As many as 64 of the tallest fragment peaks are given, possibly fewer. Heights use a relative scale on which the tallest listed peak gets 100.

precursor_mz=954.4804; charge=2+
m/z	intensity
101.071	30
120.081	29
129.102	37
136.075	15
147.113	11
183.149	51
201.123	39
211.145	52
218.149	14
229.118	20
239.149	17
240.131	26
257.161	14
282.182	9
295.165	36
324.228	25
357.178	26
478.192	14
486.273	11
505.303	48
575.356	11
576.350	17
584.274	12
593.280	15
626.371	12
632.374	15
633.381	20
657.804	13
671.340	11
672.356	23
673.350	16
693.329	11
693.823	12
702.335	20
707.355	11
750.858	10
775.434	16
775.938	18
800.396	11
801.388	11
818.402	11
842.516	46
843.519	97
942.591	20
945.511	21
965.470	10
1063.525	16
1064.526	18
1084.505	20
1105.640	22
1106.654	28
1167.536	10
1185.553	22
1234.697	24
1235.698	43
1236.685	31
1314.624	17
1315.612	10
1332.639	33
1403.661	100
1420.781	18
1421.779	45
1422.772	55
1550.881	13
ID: NSFEIVQHETFAPILY
How sure: 0.99
Monoisotopic mass: 1906.9465 Da | Share of listed intensity explained: 32% | Bonds covered: 7 of 15 | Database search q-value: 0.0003 | Source protein: aldehyde dehydrogenase (NAD(+)) (Celly_1128, F0RFK8) | Residues: 395-410 | Termini: one end was not made by the enzyme
Fragment assignments: 295.165 is y2+, 505.303 is y4+, 478.192 is b4+, 818.402 is b7+, 1084.505 is b9+, 1185.553 is b10+, 593.280 is b10++, 1403.661 is b12+, 702.335 is b12++, 750.858 is b13++, 800.396 is b7-H2O+, 1167.536 is b10-H2O+, 584.274 is b10-H2O++, 1314.624 is b11-H2O+, 657.804 is b11-H2O++, 693.329 is b12-H2O++, 693.823 is b12-NH3++, 282.182 is internal-API, 324.228 is internal-PIL, 101.071 is imm. Q, 120.081 is imm. F, 136.075 is imm. Y

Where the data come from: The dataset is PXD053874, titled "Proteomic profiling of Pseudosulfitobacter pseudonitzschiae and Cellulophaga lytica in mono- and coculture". Species in the dataset: Cellulophaga lytica and Pseudosulfitobacter pseudonitzschiae. Protein cleavage by trypsin. Precursors were fragmented using HCD; instrument: Orbitrap Exploris 480.